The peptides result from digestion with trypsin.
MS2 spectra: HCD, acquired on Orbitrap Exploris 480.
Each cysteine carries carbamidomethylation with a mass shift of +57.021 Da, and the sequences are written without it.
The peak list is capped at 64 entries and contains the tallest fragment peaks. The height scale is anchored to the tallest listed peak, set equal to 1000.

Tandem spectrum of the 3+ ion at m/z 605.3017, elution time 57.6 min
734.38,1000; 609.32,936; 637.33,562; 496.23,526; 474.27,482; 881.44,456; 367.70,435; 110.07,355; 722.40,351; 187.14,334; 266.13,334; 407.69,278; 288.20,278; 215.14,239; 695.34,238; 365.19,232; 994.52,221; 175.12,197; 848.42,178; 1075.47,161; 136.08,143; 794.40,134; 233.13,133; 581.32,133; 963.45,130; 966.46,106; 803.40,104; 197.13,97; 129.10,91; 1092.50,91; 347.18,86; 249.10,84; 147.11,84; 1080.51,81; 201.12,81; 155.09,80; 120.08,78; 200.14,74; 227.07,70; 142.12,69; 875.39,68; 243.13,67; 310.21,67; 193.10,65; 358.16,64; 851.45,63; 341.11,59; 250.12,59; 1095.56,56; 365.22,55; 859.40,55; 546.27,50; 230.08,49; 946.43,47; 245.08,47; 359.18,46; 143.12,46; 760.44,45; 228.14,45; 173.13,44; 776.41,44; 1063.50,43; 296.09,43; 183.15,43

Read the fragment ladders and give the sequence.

The precursor has m/z 605.3017 and charge 3+, which gives a neutral mass of 1812.883 Da.

y ladder as read from the C-terminus, with water plus a proton (19.018) as the base:
y1 175.12: +156.10 = R
y2 288.20: +113.08 = L/I
y? 474.27: +186.07 = possibly W, or A + D, or E + G
y? 637.33: +163.06 = Y
y? 734.38: +97.05 = P
y? 848.42: +114.04 = N
y? 963.45: +115.03 = D
y? 1092.50: +129.05 = E
From: last y ion; to: whole peptide (MH+); difference: 721.39 = an open gap

b series, reading in from the N-terminus, initial value a proton (1.007):
b2 266.13: +265.12 = possibly H + Q
b3 365.19: +99.06 = V
b4 496.23: +131.04 = M
b5 609.32: +113.09 = L/I
b6 722.40: +113.08 = L/I
b7 851.45: +129.05 = E
b8 966.46: +115.01 = D
b9 1080.51: +114.05 = N

Combined: <gap 265.12>VMLLEDNPY<gap 186.07>LR. These steps give only the mass of each gap. L = Leu or Ile.

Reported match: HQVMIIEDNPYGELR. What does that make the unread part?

The gap of 265.12 is HQ, calculated 265.117.
The gap of 186.07 is GE, calculated 186.064.
The whole peptide comes to 1812.883 Da, against 1812.883 measured.

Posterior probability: 0.99
Fragment annotation:
175.12	y1
288.20	y2
474.27	y4
637.33	y5
734.38	y6
367.70	y6(2+)
848.42	y7
963.45	y8
1092.50	y9
266.13	b2
365.19	b3
496.23	b4
609.32	b5
722.40	b6
851.45	b7
966.46	b8
1080.51	b9
946.43	y8-NH3
1075.47	y9-NH3
249.10	b2-NH3
347.18	b3-H2O
581.32	a5
200.14	QV-CO internal
227.07	ED-H2O internal
228.14	QV internal
230.08	DN internal
243.13	IE internal
245.08	ED internal
358.16	IED internal
359.18	QVM internal
110.07	H immonium
136.08	Y immonium
Probable second peptide in the scan: LTISVSNEFAK [z=2] - y1 147.11, b2 215.14, y3 365.22, y6 695.34, y7 794.40, y8 881.44, y9 994.52, y10 1095.56